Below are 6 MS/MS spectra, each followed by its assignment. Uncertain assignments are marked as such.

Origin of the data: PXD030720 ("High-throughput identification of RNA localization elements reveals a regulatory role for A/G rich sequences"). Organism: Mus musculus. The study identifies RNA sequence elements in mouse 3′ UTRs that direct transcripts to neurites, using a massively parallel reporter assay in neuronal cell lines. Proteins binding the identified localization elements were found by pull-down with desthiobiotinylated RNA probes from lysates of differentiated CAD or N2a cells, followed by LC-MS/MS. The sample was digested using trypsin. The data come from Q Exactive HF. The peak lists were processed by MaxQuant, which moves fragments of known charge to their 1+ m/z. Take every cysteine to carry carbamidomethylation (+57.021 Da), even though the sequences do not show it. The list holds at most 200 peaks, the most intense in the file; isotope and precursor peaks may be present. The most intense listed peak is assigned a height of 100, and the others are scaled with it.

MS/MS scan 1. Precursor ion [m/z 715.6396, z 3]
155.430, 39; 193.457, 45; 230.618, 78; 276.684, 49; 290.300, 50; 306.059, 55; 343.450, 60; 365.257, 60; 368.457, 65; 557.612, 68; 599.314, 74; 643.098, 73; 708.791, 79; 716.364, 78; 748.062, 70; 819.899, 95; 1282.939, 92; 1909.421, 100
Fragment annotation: nothing assigned
Candidate sequences: no peptide assigned

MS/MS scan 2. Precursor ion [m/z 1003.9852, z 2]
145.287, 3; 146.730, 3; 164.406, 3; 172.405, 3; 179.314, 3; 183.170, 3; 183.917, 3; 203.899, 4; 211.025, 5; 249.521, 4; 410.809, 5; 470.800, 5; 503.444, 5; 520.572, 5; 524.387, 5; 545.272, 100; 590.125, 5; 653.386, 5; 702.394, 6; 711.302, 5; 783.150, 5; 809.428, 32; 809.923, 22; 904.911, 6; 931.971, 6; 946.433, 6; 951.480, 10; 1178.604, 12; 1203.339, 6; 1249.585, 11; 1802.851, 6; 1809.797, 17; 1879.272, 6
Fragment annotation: nothing assigned
Candidate sequences: unknown

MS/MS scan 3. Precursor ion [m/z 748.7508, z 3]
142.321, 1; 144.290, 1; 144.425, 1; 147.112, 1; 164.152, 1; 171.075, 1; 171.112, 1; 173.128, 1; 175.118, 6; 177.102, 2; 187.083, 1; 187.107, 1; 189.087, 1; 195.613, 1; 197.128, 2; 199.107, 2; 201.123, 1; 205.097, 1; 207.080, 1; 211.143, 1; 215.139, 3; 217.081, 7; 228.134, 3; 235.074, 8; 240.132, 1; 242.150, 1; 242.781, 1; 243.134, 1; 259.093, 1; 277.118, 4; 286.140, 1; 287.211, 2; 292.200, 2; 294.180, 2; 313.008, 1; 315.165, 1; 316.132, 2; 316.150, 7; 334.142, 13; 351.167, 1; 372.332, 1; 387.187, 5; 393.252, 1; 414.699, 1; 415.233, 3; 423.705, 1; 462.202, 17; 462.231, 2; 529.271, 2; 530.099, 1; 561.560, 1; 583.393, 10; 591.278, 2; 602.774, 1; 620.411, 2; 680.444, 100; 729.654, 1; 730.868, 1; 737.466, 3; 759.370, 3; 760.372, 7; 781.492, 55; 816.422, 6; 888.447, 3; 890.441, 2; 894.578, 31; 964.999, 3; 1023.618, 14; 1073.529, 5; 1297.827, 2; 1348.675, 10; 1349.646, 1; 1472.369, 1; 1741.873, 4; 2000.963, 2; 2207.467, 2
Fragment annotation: nothing assigned
Candidate sequences: not identified

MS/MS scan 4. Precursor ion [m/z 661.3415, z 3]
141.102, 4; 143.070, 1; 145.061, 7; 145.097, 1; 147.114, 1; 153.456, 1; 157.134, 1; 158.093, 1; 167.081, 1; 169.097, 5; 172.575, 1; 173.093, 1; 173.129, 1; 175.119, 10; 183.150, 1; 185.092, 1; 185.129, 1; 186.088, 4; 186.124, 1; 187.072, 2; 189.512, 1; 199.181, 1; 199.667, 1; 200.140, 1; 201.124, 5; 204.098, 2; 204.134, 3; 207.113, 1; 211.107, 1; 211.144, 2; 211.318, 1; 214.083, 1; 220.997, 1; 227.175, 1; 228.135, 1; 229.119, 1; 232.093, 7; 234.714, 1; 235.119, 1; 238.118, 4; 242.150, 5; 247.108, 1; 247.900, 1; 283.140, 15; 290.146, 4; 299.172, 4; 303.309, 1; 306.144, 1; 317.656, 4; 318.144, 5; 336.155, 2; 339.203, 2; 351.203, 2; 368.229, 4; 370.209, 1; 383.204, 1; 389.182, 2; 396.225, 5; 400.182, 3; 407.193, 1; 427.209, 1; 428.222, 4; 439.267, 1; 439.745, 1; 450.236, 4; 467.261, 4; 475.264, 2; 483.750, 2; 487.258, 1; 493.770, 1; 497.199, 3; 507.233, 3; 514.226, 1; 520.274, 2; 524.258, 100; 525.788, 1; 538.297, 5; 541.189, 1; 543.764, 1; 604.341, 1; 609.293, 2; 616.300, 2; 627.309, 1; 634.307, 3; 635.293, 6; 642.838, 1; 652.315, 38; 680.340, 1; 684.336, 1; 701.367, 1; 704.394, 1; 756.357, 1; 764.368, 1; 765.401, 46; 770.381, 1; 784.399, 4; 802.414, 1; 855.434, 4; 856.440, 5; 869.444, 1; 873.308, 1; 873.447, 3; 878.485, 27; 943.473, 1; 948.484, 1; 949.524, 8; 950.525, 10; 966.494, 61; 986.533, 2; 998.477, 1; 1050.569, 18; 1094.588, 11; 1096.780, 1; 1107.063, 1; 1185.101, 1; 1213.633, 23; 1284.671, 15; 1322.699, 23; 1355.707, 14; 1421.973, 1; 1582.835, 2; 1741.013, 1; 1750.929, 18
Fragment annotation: nothing assigned
Candidate sequences: no reliable match

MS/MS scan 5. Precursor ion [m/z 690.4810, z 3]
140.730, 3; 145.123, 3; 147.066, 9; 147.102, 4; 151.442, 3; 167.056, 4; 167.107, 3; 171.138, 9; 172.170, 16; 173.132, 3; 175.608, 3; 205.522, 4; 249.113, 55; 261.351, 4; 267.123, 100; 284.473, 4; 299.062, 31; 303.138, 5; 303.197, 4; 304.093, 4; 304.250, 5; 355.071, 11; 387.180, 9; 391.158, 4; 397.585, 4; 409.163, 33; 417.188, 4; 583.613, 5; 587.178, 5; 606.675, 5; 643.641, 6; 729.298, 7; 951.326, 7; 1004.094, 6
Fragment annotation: nothing assigned
Candidate sequences: unknown

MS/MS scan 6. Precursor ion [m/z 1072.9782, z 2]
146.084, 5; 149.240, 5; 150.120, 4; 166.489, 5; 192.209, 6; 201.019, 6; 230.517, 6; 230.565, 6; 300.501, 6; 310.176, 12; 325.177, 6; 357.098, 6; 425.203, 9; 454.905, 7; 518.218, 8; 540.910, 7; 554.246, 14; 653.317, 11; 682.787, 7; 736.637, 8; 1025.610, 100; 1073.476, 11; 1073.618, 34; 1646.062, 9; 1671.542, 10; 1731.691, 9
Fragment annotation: nothing assigned
Candidate sequences: none found